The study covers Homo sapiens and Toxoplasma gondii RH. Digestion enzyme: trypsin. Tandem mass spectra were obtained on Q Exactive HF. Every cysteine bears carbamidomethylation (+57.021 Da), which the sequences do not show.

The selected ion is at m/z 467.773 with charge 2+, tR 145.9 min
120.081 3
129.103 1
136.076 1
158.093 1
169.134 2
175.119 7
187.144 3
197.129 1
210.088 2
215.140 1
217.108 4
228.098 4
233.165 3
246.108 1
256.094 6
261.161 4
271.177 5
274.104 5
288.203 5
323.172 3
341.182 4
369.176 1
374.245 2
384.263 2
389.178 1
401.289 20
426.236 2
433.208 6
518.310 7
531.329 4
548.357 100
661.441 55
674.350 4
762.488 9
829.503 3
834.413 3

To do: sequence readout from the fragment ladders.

The neutral mass of the precursor (m/z 467.773, 2+) is 933.531 Da.

Reading the y ions from the C-terminus, with water plus a proton (19.018) as the start:
y1 175.119: +156.101 = R
y2 288.203: +113.084 = L/I
y3 401.289: +113.086 = L/I
y4 548.357: +147.068 = F
y5 661.441: +113.084 = L/I
y6 762.488: +101.047 = T
Step from the last y ion to MH+: 172.05 = maybe D + G; order not shown

Result: {172.05}TLFLLR, incomplete where a mass is shown. Leu and Ile weigh the same, so both are written L.

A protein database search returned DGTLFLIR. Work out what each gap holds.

The gap of 172.05 is DG, calculated 172.048.
Calculated mass 933.528 Da; observed 933.531 Da.

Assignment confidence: secure, 99%
Assigned peaks: 548.357 [y4+] | 661.441 [y5+] | 401.289 [y3+] | 762.488 [y6+] | 175.119 [y1+] | 256.094 [b3-H2O+] | 288.203 [y2+] | 274.104 [b3+] | 271.177 [y2-NH3+] | 531.329 [y4-NH3+] | 261.161 [LF internal] | 233.165 [LF-CO internal] | 187.144 [TL-CO internal] | 120.081 [F immonium] | 374.245 [LFL internal] | 384.263 [y3-NH3+] | 246.108 [a3+] | 369.176 [b4-H2O+] | 197.129 [TL-H2O internal] | 215.140 [TL internal] | 158.093 [y1-NH3+]